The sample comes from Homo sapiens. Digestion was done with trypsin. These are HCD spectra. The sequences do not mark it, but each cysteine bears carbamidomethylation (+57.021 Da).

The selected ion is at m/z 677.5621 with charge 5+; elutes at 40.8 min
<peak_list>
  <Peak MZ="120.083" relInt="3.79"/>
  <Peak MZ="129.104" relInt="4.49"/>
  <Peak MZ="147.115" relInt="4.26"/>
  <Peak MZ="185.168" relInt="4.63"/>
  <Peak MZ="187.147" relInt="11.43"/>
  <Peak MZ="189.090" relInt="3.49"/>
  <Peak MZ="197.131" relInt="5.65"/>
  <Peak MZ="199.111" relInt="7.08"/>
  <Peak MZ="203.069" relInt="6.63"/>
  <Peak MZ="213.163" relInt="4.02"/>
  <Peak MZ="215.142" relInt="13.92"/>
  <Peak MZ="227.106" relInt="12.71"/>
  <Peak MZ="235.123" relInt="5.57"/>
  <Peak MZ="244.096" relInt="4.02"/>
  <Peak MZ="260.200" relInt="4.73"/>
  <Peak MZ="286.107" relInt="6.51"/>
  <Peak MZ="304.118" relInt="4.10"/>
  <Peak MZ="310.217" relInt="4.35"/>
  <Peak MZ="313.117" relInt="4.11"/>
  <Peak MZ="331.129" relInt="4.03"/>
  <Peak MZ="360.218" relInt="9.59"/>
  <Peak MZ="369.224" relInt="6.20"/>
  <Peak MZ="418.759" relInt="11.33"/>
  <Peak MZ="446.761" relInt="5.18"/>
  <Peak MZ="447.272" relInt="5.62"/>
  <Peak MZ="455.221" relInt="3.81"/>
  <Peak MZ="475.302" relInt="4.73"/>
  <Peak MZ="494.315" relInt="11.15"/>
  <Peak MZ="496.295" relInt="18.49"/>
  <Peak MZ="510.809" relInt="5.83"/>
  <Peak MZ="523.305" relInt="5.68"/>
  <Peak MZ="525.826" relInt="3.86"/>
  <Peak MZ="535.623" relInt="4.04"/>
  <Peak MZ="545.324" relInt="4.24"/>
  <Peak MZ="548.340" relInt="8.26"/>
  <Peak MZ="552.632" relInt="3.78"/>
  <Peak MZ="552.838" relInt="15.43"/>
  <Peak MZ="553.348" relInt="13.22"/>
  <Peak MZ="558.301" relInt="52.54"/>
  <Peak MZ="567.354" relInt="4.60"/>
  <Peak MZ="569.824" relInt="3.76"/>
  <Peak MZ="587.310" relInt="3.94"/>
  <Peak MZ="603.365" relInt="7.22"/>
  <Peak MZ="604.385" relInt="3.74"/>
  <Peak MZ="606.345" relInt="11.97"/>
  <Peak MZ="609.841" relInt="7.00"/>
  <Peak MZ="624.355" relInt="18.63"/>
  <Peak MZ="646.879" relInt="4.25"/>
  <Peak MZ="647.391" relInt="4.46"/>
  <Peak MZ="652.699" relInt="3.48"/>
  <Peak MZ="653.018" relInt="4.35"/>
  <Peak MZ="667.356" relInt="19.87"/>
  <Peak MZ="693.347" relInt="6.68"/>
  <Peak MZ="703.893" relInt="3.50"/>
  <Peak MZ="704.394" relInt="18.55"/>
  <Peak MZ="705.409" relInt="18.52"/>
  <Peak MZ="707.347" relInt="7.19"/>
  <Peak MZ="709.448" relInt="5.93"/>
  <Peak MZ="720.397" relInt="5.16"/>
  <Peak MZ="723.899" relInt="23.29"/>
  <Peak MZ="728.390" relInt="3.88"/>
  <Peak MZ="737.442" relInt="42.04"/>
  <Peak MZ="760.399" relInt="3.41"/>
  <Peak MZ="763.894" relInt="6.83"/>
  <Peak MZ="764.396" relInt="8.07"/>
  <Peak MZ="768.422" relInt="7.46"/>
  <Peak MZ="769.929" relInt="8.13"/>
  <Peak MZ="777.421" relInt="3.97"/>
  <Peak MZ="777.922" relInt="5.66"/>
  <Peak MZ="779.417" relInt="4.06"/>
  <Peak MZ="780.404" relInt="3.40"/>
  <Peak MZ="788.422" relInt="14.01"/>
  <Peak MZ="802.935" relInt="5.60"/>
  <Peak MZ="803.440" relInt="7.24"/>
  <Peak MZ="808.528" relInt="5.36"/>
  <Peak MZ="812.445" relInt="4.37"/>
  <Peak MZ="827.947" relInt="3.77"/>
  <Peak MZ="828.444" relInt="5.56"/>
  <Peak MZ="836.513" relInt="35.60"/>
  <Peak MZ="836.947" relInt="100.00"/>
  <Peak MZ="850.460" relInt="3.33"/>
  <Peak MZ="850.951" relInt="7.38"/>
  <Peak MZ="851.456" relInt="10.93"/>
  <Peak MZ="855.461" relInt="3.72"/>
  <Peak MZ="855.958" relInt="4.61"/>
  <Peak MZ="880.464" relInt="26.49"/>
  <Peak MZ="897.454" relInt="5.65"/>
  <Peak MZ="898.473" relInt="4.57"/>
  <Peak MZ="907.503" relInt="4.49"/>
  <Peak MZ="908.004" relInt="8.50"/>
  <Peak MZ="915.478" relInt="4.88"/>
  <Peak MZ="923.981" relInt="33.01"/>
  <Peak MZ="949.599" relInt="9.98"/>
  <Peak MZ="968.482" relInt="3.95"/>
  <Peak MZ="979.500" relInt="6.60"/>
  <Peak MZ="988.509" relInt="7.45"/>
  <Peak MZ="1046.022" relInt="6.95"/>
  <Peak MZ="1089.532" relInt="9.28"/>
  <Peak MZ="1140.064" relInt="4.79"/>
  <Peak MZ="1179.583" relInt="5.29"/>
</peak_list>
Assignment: RRPTPATLVLTSDQ[Deamidated]SSPEIDEDRIPNPHLK
Confidence: near certain, 99%
Other candidates: none found
Molecular formula: C145H239N43O50; Intensity explained: 52%; Bonds covered: 17 of 29; From protein: Protein phosphatase 1 regulatory subunit 1A (PPP1R1A, Q13522); Species: Homo sapiens; Neutral mass: 3382.774 Da; Order not shown by the fragments: R1-L8, V9-L10, D22-I24, P25-N26, P27-H28
Explained peaks: y1-H2O 129.104, y1 147.115, int. LV-CO 185.168, int. TL-CO 187.147, int. TS 189.090, int. TL-H2O 197.131, int. PT 199.111, int. SD 203.069, int. LV 213.163, int. TL 215.142, int. PE 227.106, int. PH 235.123, y2 260.200, int. TSD-H2O 286.107, int. TSD 304.118, b8++ 447.272, int. PEID 455.221, y4 494.315, y9++ 545.324, b10++ 553.348, y14+++ 558.301, y15+++ 587.310, y10++ 609.841, b12++ 647.391, y11++ 667.356, y6 705.409, y12++ 723.899, y13-H2O++ 779.417, y13++ 788.422, y14-H2O++ 827.947, y14-H2O++ isotope 828.444, y14++ 836.947, y15++ 880.464, y16++ 923.981, y17-H2O++ 979.500, y17++ 988.509, y18++ 1046.022, y19++ 1089.532, y20++ 1140.064